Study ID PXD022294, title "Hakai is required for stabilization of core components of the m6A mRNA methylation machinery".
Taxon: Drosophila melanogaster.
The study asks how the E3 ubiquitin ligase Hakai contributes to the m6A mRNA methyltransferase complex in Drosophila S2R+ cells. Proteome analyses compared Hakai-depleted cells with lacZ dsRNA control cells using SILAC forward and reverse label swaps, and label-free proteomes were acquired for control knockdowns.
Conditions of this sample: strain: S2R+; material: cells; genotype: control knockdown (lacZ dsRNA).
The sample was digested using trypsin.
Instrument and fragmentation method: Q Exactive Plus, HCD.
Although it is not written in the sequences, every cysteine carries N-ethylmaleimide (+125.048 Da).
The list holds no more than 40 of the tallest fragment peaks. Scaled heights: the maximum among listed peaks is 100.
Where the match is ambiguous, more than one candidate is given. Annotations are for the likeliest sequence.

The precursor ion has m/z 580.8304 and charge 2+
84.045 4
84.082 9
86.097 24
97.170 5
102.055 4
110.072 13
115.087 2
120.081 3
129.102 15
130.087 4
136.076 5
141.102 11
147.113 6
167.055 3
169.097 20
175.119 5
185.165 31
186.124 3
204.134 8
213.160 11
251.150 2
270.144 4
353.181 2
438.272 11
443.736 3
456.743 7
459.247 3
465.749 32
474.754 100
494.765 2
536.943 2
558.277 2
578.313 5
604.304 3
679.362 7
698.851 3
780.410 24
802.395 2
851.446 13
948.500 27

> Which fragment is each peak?
147.113 (y1), 204.134 (y2), 578.313 (y6), 679.362 (y7), 780.410 (y8), 851.446 (y9), 948.500 (y10), 474.754 (y10 2+), 213.160 (b2), 129.102 (y1-H2O), 130.087 (y1-NH3), 186.124 (y2-H2O), 465.749 (y10-H2O 2+), 185.165 (a2), 141.102 (internal-PA-CO), 169.097 (internal-PA), 270.144 (internal-PAT), 84.082 (K-NH3 immonium), 86.097 (L/I immonium)

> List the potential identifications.
LVPATTSSSIGK
Confidence: very strong
Competing matches: none in contention

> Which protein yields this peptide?
Vacuolar protein sorting-associated protein 53 homolog (Vps53, Q9VQY8), residues 498 to 509.